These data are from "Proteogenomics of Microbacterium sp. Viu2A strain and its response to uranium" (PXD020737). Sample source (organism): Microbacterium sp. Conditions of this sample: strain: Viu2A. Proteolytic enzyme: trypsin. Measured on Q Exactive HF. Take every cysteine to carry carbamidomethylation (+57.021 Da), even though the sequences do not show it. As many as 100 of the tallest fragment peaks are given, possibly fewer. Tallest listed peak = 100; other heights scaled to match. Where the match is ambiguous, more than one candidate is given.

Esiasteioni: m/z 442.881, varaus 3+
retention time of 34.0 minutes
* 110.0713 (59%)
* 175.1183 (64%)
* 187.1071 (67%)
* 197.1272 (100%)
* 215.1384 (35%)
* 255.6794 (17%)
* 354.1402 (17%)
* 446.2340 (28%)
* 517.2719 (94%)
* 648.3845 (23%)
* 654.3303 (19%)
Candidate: ELDVTDHAGVDR - 90%
Modified residues: none
Molecular formula: C54H87N17O22
Calculated mass: 1325.6212 Da
Bonds covered: 4 of 11
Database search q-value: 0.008
Explained peaks: 110.0713 [imm H] | 175.1183 [y1] | 215.1384 [a2] | 354.1402 [internal-TDH] | 446.2340 [y4] | 517.2719 [y5] | 654.3303 [y6]